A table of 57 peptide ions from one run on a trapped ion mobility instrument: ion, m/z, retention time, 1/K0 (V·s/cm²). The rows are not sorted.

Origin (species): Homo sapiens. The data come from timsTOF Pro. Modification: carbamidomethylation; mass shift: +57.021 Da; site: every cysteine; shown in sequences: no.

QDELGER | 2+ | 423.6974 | 12.9 min | 0.774
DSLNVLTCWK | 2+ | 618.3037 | 68.3 min | 0.946
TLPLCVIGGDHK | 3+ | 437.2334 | 48.8 min | 0.775
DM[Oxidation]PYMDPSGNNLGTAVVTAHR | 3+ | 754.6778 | 54.1 min | 1.009
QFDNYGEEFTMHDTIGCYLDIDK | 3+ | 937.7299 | 83.5 min | 1.033
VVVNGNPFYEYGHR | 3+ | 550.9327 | 49.0 min | 0.831
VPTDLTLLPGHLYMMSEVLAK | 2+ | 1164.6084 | 96.5 min | 1.294
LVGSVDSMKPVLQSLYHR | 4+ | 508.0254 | 64.7 min | 0.820
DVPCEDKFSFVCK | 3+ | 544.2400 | 51.5 min | 0.789
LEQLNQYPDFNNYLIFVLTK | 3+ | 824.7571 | 105.4 min | 0.935
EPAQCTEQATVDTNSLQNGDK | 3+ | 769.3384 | 37.0 min | 1.000
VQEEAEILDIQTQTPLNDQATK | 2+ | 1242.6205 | 69.6 min | 1.309
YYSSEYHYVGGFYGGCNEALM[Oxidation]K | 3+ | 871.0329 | 54.6 min | 0.975
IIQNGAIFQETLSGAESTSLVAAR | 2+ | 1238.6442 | 81.5 min | 1.324
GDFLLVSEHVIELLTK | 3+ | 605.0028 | 104.1 min | 0.865
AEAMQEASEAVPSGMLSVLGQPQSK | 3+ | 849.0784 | 80.2 min | 1.110
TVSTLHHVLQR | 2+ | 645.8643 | 23.6 min | 0.968
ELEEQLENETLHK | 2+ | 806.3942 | 44.1 min | 1.096
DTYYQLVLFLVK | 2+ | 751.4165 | 105.0 min | 1.056
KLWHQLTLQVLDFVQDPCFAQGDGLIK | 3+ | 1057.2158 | 97.7 min | 1.107
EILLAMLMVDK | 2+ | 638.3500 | 94.6 min | 0.957
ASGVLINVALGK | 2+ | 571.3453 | 61.0 min | 0.910
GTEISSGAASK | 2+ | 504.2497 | 12.4 min | 0.836
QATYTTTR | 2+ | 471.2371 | 7.2 min | 0.806
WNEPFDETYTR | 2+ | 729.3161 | 53.6 min | 0.982
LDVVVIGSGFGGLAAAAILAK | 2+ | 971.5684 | 104.4 min | 1.212
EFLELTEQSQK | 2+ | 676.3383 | 50.7 min | 0.976
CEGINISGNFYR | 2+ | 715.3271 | 54.8 min | 0.990
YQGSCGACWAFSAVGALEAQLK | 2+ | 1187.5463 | 99.1 min | 1.274
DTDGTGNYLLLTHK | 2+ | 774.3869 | 48.8 min | 1.052
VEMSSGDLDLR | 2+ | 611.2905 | 46.9 min | 0.930
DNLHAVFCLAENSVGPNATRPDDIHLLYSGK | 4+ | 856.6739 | 81.4 min | 1.059
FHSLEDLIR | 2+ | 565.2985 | 58.9 min | 0.934
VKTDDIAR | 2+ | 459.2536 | 13.1 min | 0.812
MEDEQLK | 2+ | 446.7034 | 18.5 min | 0.806
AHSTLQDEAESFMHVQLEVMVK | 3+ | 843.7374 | 84.5 min | 1.010
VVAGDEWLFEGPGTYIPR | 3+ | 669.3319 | 87.6 min | 0.947
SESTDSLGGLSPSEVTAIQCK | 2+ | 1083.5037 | 63.1 min | 1.219
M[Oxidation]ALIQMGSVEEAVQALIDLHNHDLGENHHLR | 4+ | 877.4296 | 93.4 min | 1.002
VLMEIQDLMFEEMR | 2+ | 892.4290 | 97.4 min | 1.115
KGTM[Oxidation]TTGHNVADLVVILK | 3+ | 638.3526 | 55.4 min | 0.914
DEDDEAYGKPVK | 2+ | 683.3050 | 21.6 min | 0.962
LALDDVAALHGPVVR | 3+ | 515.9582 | 64.3 min | 0.872
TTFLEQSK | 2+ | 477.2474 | 28.5 min | 0.822
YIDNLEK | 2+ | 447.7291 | 28.3 min | 0.817
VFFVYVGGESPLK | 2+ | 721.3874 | 76.6 min | 1.030
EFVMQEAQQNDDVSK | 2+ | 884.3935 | 42.2 min | 1.083
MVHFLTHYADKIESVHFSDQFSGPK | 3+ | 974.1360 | 64.0 min | 1.161
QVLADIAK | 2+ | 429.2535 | 36.1 min | 0.812
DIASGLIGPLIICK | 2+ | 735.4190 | 90.8 min | 0.987
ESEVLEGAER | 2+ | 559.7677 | 27.7 min | 0.860
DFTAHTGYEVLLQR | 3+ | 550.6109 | 60.9 min | 0.842
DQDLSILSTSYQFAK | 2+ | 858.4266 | 76.2 min | 1.117
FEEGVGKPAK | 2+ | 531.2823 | 18.4 min | 0.873
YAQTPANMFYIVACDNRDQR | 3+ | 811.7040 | 69.2 min | 1.033
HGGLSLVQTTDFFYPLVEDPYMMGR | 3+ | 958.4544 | 102.3 min | 1.017
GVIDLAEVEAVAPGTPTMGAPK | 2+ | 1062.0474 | 81.5 min | 1.216